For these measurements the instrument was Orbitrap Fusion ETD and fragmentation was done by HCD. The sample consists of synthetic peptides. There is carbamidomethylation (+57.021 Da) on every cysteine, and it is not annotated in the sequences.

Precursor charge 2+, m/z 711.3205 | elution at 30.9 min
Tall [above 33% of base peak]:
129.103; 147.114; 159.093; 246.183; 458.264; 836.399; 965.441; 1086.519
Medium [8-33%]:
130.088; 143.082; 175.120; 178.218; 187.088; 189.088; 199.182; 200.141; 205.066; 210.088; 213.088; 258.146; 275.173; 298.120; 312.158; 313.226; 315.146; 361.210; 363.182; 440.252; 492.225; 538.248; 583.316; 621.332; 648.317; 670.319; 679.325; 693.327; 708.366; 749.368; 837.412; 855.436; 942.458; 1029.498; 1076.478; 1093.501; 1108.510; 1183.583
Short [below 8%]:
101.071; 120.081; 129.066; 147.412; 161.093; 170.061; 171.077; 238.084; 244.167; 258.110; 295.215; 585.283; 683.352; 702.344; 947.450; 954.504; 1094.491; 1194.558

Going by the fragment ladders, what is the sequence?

The precursor sits at m/z 711.3205 with charge 2+, so the neutral mass is 1420.626 Da.

y-ion series, C-terminus onward, starting at 19.018 (water plus a proton):
y1 147.114: +128.096 = K
y2 246.183: +99.069 = V
y3 361.210: +115.027 = D
y4 458.264: +97.054 = P
y5 621.332: +163.068 = Y
y6 708.366: +87.034 = S
y7 855.436: +147.070 = F
y8 942.458: +87.022 = S
y9 1029.498: +87.040 = S
y10 1086.519: +57.021 = G
How far from the last y ion to MH+? 335.11 = residues left unassigned

Combined: [335.11]GSSFSYPDVK. These steps give only the mass of each gap.

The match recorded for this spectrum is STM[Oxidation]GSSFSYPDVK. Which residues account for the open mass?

Gap 335.11 -> STM[Oxidation] (335.115)
The whole peptide comes to 1420.618 Da, against 1420.626 measured.

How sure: 99%
Assigned peaks: {"120.08": "F immonium", "129.10": "y1-H2O", "130.09": "y1-NH3", "147.11": "y1", "161.09": "a2", "171.08": "b2-H2O", "189.09": "b2", "246.18": "y2", "312.16": "int. PDV", "361.21": "y3", "440.25": "y4-H2O", "458.26": "y4", "621.33": "y5", "679.33": "precursor-CH4SO 2+", "708.37": "y6", "837.41": "y7-H2O", "855.44": "y7", "942.46": "y8", "1029.50": "y9", "1086.52": "y10"}
Looks chimeric with: AAWQESTGVEMGR, charge 2, m/z 711.33; its peaks: b2 143.08, y1 175.12, y3 363.18, y4 492.23, y6 648.32, y7 749.37, y8 836.40, y9 965.44, y10 1093.50